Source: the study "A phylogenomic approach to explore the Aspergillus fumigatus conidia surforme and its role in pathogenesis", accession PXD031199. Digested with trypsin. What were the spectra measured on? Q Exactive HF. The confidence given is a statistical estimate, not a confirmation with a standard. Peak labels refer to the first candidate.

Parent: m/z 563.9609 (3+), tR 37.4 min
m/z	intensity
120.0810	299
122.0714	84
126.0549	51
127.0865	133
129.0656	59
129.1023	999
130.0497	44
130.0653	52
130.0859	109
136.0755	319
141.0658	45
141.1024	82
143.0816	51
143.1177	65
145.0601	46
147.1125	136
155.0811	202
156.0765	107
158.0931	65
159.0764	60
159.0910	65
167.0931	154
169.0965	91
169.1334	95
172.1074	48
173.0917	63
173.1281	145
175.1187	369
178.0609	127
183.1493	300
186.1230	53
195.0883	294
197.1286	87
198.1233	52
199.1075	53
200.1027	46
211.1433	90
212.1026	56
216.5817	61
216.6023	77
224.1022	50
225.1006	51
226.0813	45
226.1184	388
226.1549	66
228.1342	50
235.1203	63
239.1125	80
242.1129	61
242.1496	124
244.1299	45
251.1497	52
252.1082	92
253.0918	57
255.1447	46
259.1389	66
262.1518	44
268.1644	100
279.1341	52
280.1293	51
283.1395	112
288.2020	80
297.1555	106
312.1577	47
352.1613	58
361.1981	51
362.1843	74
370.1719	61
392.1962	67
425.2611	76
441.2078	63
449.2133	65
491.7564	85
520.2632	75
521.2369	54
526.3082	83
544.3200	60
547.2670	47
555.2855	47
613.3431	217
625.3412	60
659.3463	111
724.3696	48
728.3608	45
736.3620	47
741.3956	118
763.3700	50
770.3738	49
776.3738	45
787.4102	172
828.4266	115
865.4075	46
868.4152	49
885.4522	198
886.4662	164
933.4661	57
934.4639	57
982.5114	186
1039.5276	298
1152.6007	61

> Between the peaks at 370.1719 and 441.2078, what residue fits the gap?
Gap: 71.0359 | Match: alanine (A) | Residue mass: 71.0371

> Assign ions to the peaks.
175.1187: y1
288.2020: y2
425.2611: y3
526.3082: y4
613.3431: y5
741.3956: y6
828.4266: y7
885.4522: y8
982.5114: y9
491.7564: y9(2+)
1039.5276: y10
520.2632: y10(2+)
1152.6007: y11
625.3412: y12(2+)
145.0601: b2
242.1129: b3
370.1719: b4
441.2078: b5
158.0931: y1-17
255.1447: y4-17(2+)
724.3696: y6-17
868.4152: y8-17
224.1022: b3-18
352.1613: b4-18
521.2369: b6-17
787.4102: b9-18
212.1026: internal GPG
268.1644: internal PLG
283.1395: internal GPQ
297.1555: internal PQA

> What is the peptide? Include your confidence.
SGPQAPLGPGSQSTHLR, 99%
Probable co-eluting peptide: GHGLIEENMK/2 at m/z 564.28, with y1 147.1125, b2 195.0883, b3 252.1082, y3 392.1962, b7 736.3620, y8 933.4661